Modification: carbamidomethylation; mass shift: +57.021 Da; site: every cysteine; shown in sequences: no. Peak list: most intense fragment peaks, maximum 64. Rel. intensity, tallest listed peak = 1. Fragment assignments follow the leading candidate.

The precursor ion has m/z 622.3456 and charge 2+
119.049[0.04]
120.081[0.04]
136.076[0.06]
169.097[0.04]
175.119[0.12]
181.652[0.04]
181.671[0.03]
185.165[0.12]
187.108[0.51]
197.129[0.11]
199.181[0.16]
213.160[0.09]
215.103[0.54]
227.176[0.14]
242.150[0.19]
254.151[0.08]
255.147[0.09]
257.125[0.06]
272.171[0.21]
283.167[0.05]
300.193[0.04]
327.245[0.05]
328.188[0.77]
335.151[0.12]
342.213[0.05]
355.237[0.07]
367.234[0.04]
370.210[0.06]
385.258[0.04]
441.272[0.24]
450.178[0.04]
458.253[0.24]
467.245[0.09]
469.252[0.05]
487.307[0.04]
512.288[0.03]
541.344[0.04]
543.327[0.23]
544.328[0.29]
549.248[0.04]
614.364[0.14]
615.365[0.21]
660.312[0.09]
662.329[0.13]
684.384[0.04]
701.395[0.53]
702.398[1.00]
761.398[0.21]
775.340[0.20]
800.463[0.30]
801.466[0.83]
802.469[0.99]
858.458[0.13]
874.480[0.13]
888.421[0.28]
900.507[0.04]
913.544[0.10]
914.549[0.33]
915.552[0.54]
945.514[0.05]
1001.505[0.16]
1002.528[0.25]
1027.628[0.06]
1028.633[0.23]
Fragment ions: 175.119 y(1), 335.151 y(2), 450.178 y(3), 549.248 y(4), 662.329 y(5), 761.398 y(6), 874.480 y(7), 945.514 y(8), 1002.528 y(9), 242.150 b(3), 370.210 b(5), 342.213 a(5)
First choice: GAIGAIVLVDCR
Confidence: highly likely
PTMs: only the fixed ones
Elemental formula: C53H94N16O16S
Error: +1.0 ppm
Bonds covered: 9 of 11
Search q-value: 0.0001
Protein match: Probable ATP/GTP-binding protein (Rv3362c, O50391)
Neutral mass: 1242.677 Da
Residues the ladder does not order: G1-I3
Likely also present: DVLLVSAGTIPR (2+), giving 215.103 b(2), 272.171 y(2), 328.188 b(3), 385.258 y(3), 441.272 b(4), 543.327 y(5), 614.364 y(6), 701.395 y(7), 800.463 y(8), 913.544 y(9)

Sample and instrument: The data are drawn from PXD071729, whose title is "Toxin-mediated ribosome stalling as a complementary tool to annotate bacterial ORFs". The specimen is from Mycobacterium tuberculosis H37Rv. Proteins were subjected to digestion with trypsin. Instrument used: Orbitrap Eclipse.